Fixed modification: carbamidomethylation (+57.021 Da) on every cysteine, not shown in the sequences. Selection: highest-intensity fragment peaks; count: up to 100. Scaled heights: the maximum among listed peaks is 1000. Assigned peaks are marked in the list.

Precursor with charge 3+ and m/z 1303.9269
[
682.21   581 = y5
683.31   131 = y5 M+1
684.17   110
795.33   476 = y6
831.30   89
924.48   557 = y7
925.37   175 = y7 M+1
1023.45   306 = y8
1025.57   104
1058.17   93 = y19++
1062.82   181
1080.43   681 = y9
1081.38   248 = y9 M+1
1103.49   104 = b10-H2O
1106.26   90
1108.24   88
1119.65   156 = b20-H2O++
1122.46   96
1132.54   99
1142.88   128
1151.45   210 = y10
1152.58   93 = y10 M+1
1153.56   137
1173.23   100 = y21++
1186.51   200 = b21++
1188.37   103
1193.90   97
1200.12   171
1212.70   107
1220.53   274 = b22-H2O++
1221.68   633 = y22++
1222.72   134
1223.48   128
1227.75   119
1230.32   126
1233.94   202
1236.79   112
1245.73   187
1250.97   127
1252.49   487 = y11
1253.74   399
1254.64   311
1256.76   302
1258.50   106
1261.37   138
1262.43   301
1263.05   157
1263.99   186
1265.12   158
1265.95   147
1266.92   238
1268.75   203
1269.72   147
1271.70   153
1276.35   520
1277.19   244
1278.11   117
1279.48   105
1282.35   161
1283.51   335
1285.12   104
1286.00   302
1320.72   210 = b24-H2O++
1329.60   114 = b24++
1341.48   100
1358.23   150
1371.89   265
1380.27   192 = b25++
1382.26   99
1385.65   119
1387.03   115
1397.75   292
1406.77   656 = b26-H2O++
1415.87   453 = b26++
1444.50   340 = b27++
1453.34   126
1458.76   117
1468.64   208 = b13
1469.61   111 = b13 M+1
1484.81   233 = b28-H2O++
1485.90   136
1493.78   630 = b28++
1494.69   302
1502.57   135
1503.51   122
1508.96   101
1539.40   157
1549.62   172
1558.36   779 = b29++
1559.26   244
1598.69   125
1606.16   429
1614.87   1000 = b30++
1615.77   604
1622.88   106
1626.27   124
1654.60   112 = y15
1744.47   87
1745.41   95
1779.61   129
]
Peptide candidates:
  LVTPEGEEHEFEAPDDAYILDSAETAGVELPYSCR | 90%
Chemical formula: C170H253N41O63S
Precursor error: +0.4 ppm
Share of listed intensity explained: 47%
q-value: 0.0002
Neutral mass: 3908.759 Da
Stretches of unproven order: L1-A13, A17-L20, S22-E24, P31-R35

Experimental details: Enzyme: trypsin. MS2 fragmentation method: CID. The fragment scans are low resolution (about ±0.5 m/z).